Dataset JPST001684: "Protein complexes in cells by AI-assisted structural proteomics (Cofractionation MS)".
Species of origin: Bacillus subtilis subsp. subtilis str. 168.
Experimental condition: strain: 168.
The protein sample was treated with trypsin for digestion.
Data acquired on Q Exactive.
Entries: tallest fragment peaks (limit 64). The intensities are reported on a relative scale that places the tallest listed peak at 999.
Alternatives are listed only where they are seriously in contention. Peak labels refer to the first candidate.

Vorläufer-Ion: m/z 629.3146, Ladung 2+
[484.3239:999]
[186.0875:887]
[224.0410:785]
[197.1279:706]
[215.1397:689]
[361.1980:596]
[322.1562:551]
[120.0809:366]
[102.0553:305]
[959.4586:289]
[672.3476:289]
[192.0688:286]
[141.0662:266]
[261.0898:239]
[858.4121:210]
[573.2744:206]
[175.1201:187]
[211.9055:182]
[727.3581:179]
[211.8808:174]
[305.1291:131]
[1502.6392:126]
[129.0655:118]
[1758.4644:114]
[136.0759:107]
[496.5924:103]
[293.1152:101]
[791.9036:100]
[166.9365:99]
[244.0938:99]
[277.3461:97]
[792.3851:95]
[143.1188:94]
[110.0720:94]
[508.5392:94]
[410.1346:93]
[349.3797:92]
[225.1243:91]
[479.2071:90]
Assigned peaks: 175.12 y1+; 361.20 y2+; 573.27 y4+; 672.35 y5+; 858.41 y7+; 959.46 y8+; 186.09 b2+
Likeliest peptide: ANLTADVPDWR (99%)
PTMs: none
Chemical formula: C55H84N16O18
Mass error: -0.2 ppm
Share of listed intensity explained: 26%
Bonds covered: 7 of 10
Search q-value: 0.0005
Measured neutral mass: 1256.615 Da